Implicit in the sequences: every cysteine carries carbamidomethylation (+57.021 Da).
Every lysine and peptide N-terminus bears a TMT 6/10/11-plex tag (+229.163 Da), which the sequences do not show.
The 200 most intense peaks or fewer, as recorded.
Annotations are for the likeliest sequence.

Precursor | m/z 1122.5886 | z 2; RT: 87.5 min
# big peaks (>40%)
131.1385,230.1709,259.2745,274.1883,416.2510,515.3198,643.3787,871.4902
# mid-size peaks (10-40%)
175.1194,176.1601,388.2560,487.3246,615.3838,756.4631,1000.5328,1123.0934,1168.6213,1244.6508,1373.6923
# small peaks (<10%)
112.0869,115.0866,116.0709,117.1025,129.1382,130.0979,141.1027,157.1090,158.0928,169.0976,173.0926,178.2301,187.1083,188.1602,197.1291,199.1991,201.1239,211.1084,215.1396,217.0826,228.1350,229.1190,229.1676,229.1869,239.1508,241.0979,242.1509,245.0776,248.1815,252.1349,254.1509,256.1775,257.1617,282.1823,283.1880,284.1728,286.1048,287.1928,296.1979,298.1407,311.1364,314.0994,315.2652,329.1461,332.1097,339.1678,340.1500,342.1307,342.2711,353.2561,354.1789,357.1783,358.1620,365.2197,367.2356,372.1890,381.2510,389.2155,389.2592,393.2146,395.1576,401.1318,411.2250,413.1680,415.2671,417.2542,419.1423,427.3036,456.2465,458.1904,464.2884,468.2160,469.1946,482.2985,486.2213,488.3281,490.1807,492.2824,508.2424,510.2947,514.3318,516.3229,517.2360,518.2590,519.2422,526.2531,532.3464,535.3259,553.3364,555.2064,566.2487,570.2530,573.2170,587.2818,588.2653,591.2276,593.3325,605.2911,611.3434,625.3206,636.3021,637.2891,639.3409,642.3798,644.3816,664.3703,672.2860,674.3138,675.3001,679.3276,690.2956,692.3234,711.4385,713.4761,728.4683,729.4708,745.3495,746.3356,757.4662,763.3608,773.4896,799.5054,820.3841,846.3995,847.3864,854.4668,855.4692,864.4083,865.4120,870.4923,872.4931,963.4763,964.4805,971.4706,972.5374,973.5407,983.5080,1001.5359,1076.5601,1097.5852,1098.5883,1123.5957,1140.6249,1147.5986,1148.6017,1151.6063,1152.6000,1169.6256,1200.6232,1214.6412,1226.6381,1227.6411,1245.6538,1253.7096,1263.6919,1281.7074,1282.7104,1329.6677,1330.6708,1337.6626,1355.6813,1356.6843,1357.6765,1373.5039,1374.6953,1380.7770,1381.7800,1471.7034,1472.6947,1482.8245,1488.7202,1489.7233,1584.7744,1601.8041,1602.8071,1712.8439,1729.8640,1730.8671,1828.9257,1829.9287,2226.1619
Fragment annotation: [(274.19, "y2"), (230.17, "intact tag"), (416.25, "b1"), (131.14, "reporter"), (643.38, "b3"), (871.49, "b5"), (515.32, "b2"), (1244.65, "y12"), (388.26, "a1"), (1000.53, "b6"), (175.12, "y1"), (1373.69, "y13"), (756.46, "b4"), (487.32, "a2"), (1168.62, "b8"), (615.38, "a3"), (1245.65, "y12 iso1"), (282.18, "internal PAL"), (1374.70, "y13 iso1"), (864.41, "y8"), (257.16, "y2-NH3"), (872.49, "b5 iso1"), (129.14, "reporter"), (1488.72, "y14"), (1001.54, "b6 iso1"), (389.22, "y3"), (169.10, "internal PA"), (158.09, "y1-NH3"), (972.54, "a6"), (763.36, "y7"), (1355.68, "y13-H2O"), (963.48, "y9"), (728.47, "a4"), (1281.71, "b9"), (692.32, "y6"), (283.19, "internal PAL iso1"), (644.38, "b3 iso1"), (1489.72, "y14 iso1"), (245.08, "internal DE"), (1076.56, "y10"), (1226.64, "y12-H2O"), (228.14, "internal VQ"), (419.14, "internal SSED"), (381.25, "internal PALV"), (605.29, "y5"), (1601.80, "y15"), (332.11, "internal SED"), (413.17, "internal DEPA"), (1712.84, "y16-NH3"), (1097.59, "b7"), (1602.81, "y15 iso1"), (342.13, "internal DEP"), (1356.68, "y13-H2O iso1"), (1147.60, "y11"), (1140.62, "a8"), (1169.63, "b8 iso1"), (372.19, "y3-NH3"), (1729.86, "y16"), (141.10, "internal PA-CO"), (417.25, "b1 iso1"), (854.47, "b5-NH3"), (1730.87, "y16 iso1"), (112.09, "imm R-NH3"), (1282.71, "b9 iso1"), (1380.78, "b10"), (973.54, "a6 iso1"), (518.26, "y4"), (358.16, "internal IDE"), (1227.64, "y12-H2O iso1"), (983.51, "b6-NH3"), (229.12, "internal ID"), (357.18, "internal QID"), (1151.61, "b8-NH3"), (411.23, "internal EPAL"), (482.30, "internal PALVT"), (757.47, "b4 iso1"), (486.22, "internal QIDE"), (298.14, "internal EPA"), (553.34, "internal PALVTA"), (847.39, "y8-NH3"), (389.26, "a1 iso1"), (1471.70, "y14-NH3"), (256.18, "y2-H2O"), (1828.93, "y17"), (1381.78, "b10 iso1"), (1253.71, "a9"), (217.08, "internal SE"), (201.12, "internal VT"), (516.32, "b2 iso1"), (242.15, "internal QI"), (456.25, "internal VQID"), (964.48, "y9 iso1"), (340.15, "internal IDE-H2O"), (173.09, "internal TA"), (746.34, "y7-NH3"), (1357.68, "y13-H2O iso2"), (1098.59, "b7 iso1"), (157.11, "y1-H2O"), (488.33, "a2 iso1"), (675.30, "y6-NH3"), (314.10, "internal SED-H2O"), (674.31, "y6-H2O"), (1148.60, "y11 iso1"), (745.35, "y7-H2O"), (588.27, "y5-NH3"), (1263.69, "b9-H2O"), (1152.60, "b8-NH3 iso1"), (587.28, "y5-H2O"), (846.40, "y8-H2O"), (1472.69, "y14-NH3 iso1"), (729.47, "a4 iso1"), (855.47, "b5-NH3 iso1"), (865.41, "y8 iso1"), (1584.77, "y15-NH3")]
Ranking:
#1 WVQIDEPALVTASSEDVR (high, 99%)
Mods: only the fixed ones
Chemical formula: C96[13C]4H159N24[15N]O33
Intensity explained: 81%
Neutral mass: 2243.163 Da
Residues whose order the peaks leave open: none

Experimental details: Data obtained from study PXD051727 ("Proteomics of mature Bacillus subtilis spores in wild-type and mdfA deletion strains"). Sample source (organism): Bacillus subtilis PY79. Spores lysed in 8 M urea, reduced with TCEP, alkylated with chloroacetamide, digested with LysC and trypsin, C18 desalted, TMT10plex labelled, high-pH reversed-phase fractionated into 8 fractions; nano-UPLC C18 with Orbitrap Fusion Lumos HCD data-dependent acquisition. Experimental condition: strain: PY79; material: mature spores; extract: high pH reversed-phase peptide fraction; fraction: 3. The proteins underwent trypsin digestion.